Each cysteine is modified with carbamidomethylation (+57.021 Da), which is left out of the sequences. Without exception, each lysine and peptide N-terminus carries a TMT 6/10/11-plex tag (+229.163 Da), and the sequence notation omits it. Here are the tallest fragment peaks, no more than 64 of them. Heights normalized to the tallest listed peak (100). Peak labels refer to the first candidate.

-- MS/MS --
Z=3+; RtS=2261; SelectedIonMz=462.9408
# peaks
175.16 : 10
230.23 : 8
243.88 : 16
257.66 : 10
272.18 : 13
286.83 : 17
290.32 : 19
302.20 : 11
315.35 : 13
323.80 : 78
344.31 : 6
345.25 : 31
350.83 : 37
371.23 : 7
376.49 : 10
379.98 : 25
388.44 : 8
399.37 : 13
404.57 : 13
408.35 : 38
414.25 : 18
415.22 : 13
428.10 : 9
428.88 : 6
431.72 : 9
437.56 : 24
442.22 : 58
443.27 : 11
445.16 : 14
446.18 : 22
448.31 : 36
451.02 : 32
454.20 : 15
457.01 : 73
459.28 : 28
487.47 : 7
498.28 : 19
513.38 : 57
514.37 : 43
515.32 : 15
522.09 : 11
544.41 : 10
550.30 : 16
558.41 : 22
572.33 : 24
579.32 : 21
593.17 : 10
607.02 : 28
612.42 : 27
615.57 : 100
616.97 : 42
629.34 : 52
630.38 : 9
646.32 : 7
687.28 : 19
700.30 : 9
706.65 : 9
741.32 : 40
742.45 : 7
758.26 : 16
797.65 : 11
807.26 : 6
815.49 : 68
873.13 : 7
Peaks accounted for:
175.16 y1
230.23 y4++
286.83 y5++
345.25 y3
399.37 b5-H2O++
408.35 b5++
457.01 precursor-H2O+++
459.28 y4
487.47 a3
522.09 b7++
550.30 b8++
572.33 y5
607.02 b9++
815.49 b5
Best hit: VVSWNINGIR (0.85); or VVSNWINGIR (0.05); or ALVVEMSRPR (0.05)
Chemical formula: C60[13C]4H104N17[15N]O16
Monoisotopic mass: 1385.7982 Da
Precursor mass error: +1.7 ppm
Cleavages seen: 5 of 9
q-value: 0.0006
Protein: DNA-(apurinic or apyrimidinic site) endonuclease 2 (APEX2, Q9UBZ4)
Position in protein: 4-13
Order not fixed by the main ion series: V1-N5

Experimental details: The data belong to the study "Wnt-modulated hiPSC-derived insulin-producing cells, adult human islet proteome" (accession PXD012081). The sample was obtained from Homo sapiens. Conditions of this sample: run type: fraction series; material: hiPSC-derived pancreatic endocrine cells and adult pancreatic islets (mixed in TMT pool); extract: basic pH reversed-phase peptide fraction. The digest was prepared with trypsin. Fragmentation by CID; spectra measured on Orbitrap Fusion. MS2 resolution: low (0.5 m/z tolerance).